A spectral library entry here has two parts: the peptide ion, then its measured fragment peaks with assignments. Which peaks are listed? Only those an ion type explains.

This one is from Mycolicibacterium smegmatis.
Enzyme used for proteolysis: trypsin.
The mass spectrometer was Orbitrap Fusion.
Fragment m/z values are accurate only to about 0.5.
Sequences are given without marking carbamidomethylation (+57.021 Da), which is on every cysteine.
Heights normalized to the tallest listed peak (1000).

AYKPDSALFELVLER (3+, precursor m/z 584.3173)
120.2: 531 imm. F,
136.1: 374 imm. Y,
175.2: 747 y1,
207.1: 155 a2,
217.1: 167 b2-18,
235.1: 171 b2,
304.2: 258 y2,
400.3: 192 y3-17,
417.3: 826 y3,
516.3: 1000 y4,
517.4: 225 y4 13C,
612.4: 256 y5-17,
613.3: 134 y5-17 13C,
629.4: 832 y5,
630.4: 339 y5 13C,
715.4: 118 b7-18 or b13-18^2,
733.4: 411 b7,
734.4: 201 b7 13C,
758.5: 670 y6,
759.5: 325 y6 13C,
846.5: 402 b8,
847.4: 176 b8 13C,
888.5: 117 y7-17,
905.6: 489 y7,
906.5: 255 y7 13C
Confidence: 99%

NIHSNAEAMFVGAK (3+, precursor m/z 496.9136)
120.2: 215 imm. F,
129.1: 391 y1-18,
147.1: 365 y1,
183.1: 102 b3^2,
200.1: 260 a2 or y2-18,
218.2: 213 y2,
228.2: 172 b2,
275.2: 1000 y3,
347.2: 402 b3-18,
365.2: 421 b3,
374.2: 684 y4,
410.2: 171 b8-18^2,
452.2: 179 b4,
521.3: 982 y5,
522.3: 242 y5 13C,
548.2: 195 b5-18,
566.3: 249 b5,
637.3: 543 b6,
638.2: 200 b6 13C,
652.4: 598 y6,
653.4: 163 y6 13C,
723.4: 610 y7,
724.4: 202 y7 13C,
766.4: 279 b7,
767.4: 109 b7 13C,
837.4: 139 b8
Confidence: 99%

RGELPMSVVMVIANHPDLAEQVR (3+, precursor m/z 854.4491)
129.2: 396 a1,
157.1: 268 y1-18,
175.1: 1000 y1,
456.2: 244 b4,
464.3: 283 y8^2,
531.4: 636 y4,
715.4: 482 y6,
731.3: 497 y13^2,
771.4: 228 b7,
818.4: 225 b15^2,
830.5: 410 y7,
870.6: 224 b8,
927.5: 981 y8,
928.5: 664 y8 13C,
969.6: 269 b9,
1100.6: 282 b10
Confidence: 99%

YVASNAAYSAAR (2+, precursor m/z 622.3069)
157.1: 16 y1-18,
158.1: 17 y1-17,
175.1: 122 y1,
229.2: 26 y2-17,
235.1: 1000 a2,
263.1: 446 b2,
317.3: 41 y3,
334.2: 87 b3,
387.2: 51 y4-17,
404.3: 125 y4,
405.2: 23 y4 13C,
550.3: 34 y5-17,
567.3: 233 y5,
568.3: 51 y5 13C,
578.3: 30 a6,
638.4: 261 y6,
639.4: 35 y6 13C,
709.4: 225 y7,
710.4: 57 y7 13C,
823.5: 235 y8,
824.4: 43 y8 13C,
892.6: 26 y9-18,
910.5: 358 y9,
911.5: 88 y9 13C,
963.6: 38 y10-18,
964.5: 55 y10-17,
981.5: 960 y10,
982.5: 329 y10 13C,
1080.6: 47 y11,
1081.6: 19 y11 13C
Confidence: 99%